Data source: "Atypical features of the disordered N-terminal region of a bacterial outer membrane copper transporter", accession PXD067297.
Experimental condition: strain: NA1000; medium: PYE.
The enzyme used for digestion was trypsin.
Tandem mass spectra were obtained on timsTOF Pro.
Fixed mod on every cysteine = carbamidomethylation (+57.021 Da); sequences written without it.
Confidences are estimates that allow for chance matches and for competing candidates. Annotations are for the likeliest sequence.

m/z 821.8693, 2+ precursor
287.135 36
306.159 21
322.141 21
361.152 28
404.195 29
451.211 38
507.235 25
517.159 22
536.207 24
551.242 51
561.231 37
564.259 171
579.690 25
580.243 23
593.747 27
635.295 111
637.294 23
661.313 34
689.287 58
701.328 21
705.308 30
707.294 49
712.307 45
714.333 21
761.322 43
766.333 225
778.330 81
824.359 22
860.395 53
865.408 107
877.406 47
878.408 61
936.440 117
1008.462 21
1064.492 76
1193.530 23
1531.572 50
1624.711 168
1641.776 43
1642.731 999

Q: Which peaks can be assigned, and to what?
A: 306.159 y2 | 507.235 y4 | 564.259 y5 | 635.295 y6 | 766.333 y7 | 865.408 y8 | 936.440 y9 | 1064.492 y10 | 1193.530 y11 | 661.313 y13^2+ | 322.141 b3 | 707.294 b7 | 778.330 b8 | 877.406 b9 | 1008.462 b10 | 361.152 b4-H2O | 561.231 b6-H2O | 689.287 b7-H2O | 761.322 b8-NH3 | 860.395 b9-NH3 | 1642.731 precursor | 287.135 internal-GTGA

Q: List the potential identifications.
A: YGTGAEQAVMAGNSMR
Conf.: 0.99
Alternatives: none in contention

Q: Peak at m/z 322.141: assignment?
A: The identity of the m/z 322.141 peak is b3: the first 3 residues (YGT), charge 1+.

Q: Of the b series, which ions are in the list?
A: b3, b7, b8, b9 and b10.